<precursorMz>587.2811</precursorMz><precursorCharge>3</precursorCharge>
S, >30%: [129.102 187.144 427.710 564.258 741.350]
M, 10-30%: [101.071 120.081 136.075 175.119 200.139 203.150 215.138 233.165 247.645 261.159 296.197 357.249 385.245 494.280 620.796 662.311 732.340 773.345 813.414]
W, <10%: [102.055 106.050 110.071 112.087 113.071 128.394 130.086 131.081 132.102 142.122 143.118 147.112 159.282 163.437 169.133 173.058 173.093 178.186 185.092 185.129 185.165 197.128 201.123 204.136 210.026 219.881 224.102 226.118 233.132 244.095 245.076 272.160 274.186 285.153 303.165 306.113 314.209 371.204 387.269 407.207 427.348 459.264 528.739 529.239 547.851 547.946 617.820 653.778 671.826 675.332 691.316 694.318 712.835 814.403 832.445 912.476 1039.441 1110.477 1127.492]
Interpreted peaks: 175.119 [y1]; 494.280 [y3]; 247.645 [y3²⁺]; 427.710 [y7²⁺]; 528.739 [y9²⁺]; 1127.492 [y10]; 564.258 [y10²⁺]; 620.796 [y11²⁺]; 694.318 [y12²⁺]; 773.345 [y14²⁺]; 215.138 [b2]; 272.160 [b3]; 1039.441 [y9-NH3]; 1110.477 [y10-NH3]; 741.350 [y14-CH4SO²⁺]; 197.128 [b2-H2O]; 187.144 [a2]; 185.129 [int(IA)]; 306.113 [int(GTM(ox))]; 112.087 [immonium R-NH3]; 136.075 [immonium Y]; 529.239 [y9²⁺ 13C]
Candidate sequences: {"TLGTM(ox)IASDTSGDYRR": "99%"}
Chemical formula: C71H118N22O28S; Bond coverage: 9 of 15; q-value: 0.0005; Protein's organism: Sus scrofa; Residues whose order the peaks leave open: T1-L2, S8-D9, T10-D13, Y14-R15

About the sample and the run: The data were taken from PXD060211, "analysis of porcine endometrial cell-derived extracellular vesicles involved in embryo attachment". Organism(s): Sus scrofa domesticus. Sample conditions: strain: primary endometrial cells; material: extracellular vesicles from cell culture medium; medium: DMEM without fetal bovine serum. Digested with trypsin. Instrument = Q Exactive.